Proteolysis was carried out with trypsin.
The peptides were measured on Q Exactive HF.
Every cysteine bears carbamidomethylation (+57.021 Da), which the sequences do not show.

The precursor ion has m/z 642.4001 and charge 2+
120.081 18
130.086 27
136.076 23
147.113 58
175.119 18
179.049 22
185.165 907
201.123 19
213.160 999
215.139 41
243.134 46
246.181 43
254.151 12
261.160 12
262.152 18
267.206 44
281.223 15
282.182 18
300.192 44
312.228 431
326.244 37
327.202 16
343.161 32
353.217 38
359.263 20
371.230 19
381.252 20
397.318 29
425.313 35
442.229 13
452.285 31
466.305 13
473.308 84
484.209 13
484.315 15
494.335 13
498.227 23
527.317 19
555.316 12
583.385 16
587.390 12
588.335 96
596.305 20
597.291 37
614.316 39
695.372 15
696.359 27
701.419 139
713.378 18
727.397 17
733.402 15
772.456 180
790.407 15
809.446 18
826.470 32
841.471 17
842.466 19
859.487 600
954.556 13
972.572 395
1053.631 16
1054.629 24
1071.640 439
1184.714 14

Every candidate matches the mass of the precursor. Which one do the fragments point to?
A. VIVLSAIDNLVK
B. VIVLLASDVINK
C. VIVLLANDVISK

Chosen: A (VIVLSAIDNLVK).

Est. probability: 0.99
Fragment matches: 130.086 -> y1-NH3, 147.113 -> y1, 185.165 -> a2, 201.123 -> LS internal, 213.160 -> b2, 246.181 -> y2, 282.182 -> VLS-H2O internal, 300.192 -> VLS internal, 312.228 -> b3, 326.244 -> IVL internal, 327.202 -> NLV internal, 343.161 -> IDN internal, 359.263 -> y3, 371.230 -> VLSA internal, 397.318 -> a4, 425.313 -> b4, 442.229 -> DNLV internal, 473.308 -> y4, 494.335 -> b5-H2O, 527.317 -> y10-H2O++, 583.385 -> b6, 588.335 -> y5, 701.419 -> y6, 772.456 -> y7, 841.471 -> y8-H2O, 842.466 -> y8-NH3, 859.487 -> y8, 954.556 -> y9-H2O, 972.572 -> y9, 1053.631 -> y10-H2O, 1071.640 -> y10, 1184.714 -> y11